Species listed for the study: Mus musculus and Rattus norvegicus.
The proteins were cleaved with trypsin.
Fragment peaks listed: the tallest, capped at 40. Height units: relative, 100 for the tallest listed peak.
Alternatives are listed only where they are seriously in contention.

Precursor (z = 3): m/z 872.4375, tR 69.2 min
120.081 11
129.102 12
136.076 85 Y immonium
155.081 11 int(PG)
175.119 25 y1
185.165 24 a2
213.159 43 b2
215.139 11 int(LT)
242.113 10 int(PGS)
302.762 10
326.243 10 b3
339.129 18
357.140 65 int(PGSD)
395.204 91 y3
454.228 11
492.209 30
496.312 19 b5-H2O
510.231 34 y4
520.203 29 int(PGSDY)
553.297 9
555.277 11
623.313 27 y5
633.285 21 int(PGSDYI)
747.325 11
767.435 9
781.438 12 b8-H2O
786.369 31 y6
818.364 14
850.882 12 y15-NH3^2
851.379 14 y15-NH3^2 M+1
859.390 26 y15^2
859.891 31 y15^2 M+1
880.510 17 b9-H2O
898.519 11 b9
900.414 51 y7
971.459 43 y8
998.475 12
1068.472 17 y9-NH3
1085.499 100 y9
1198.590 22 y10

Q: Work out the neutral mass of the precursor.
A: Taking the proton mass 1.00728 off the m/z and then multiplying by 3 gives 2614.291 Da.

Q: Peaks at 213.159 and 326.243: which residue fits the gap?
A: The match is leucine or isoleucine (L/I): gap 113.084, residue mass 113.084.

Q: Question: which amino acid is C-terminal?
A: Arginine, symbol R.

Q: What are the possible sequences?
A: VLLTSIDGVPGSDYINANYIDGYR
Match confidence: 99%

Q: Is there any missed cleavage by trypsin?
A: Count: 0.

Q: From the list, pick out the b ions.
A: b2, b3 and b9.

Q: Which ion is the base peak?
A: m/z 1085.499 represents y9, namely the last 9 residues (NANYIDGYR), charge 1+.